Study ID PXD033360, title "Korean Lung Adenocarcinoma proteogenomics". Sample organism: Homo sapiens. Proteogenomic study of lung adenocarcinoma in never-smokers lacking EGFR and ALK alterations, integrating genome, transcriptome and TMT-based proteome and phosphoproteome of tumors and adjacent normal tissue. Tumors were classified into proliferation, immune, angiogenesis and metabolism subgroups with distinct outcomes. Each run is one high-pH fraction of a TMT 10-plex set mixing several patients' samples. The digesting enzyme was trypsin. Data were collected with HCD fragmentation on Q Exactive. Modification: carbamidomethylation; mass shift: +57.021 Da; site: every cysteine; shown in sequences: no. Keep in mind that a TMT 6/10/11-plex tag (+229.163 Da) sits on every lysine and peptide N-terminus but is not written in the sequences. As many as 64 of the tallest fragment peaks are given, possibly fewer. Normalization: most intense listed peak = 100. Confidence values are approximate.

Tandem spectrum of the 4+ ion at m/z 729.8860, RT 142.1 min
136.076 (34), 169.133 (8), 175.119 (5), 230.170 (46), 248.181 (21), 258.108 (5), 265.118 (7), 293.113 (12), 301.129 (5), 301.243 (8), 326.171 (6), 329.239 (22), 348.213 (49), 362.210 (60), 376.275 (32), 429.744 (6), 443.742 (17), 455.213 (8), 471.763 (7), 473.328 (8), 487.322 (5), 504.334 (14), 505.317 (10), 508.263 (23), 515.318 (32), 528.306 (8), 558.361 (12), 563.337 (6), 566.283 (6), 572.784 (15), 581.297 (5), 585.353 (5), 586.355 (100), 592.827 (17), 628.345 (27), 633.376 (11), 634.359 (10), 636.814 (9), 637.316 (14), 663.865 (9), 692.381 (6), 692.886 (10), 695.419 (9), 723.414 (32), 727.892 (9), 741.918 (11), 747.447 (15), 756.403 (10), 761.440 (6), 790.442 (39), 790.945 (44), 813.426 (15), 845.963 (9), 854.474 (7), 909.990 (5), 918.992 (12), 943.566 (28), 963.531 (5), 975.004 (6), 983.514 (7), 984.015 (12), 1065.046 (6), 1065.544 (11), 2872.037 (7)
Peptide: RALENELEAAQGNLSQTTQEQK, 90%
Mods: only the fixed ones | Molecular formula: C116[13C]8H208N34[15N]2O44 | Precursor mass error: -7.0 ppm | Explained intensity: 22% | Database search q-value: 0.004 | Protein match: Cingulin-like protein 1 (CGNL1, Q0VF96) | Residues: 895-916 | Taxon: Homo sapiens | Residues the ladder does not order: R1-E6, L14-Q16
Ion assignments:
136.076 34 ?
169.133 8 ?
175.119 5 ?
230.170 46 cleaved tag
248.181 21 ?
258.108 5 ?
265.118 7 ?
293.113 12 ?
301.129 5 ?
301.243 8 ?
326.171 6 ?
329.239 22 ?
348.213 49 ?
362.210 60 ?
376.275 32 y1
429.744 6 ?
443.742 17 ?
455.213 8 ?
471.763 7 b6++
473.328 8 ?
487.322 5 ?
504.334 14 y2
505.317 10 ?
508.263 23 ?
515.318 32 ?
528.306 8 b7++
558.361 12 ?
563.337 6 ?
566.283 6 ?
572.784 15 ?
581.297 5 y8-NH3++
585.353 5 ?
586.355 100 ?
592.827 17 b8++
628.345 27 b9++
633.376 11 y3
634.359 10 ?
636.814 9 ?
637.316 14 ?
663.865 9 b10++
692.381 6 ?
692.886 10 ?
695.419 9 ?
723.414 32 ?
727.892 9 b11++
741.918 11 ?
747.447 15 ?
756.403 10 b12++
761.440 6 y4
790.442 39 ?
790.945 44 ?
813.426 15 b13++
845.963 9 ?
854.474 7 ?
909.990 5 ?
918.992 12 ?
943.566 28 ?
963.531 5 y6
975.004 6 ?
983.514 7 ?
984.015 12 ?
1065.046 6 ?
1065.544 11 ?
2872.037 7 ?
Probable second peptide in the scan: VWAHYEEQPVEEVM(ox)PVLEEK (4+, m/z 729.63): y2 505.317, b2 515.318, b3 586.355, y3 634.359, b4 723.414, y4 747.447, y6 943.566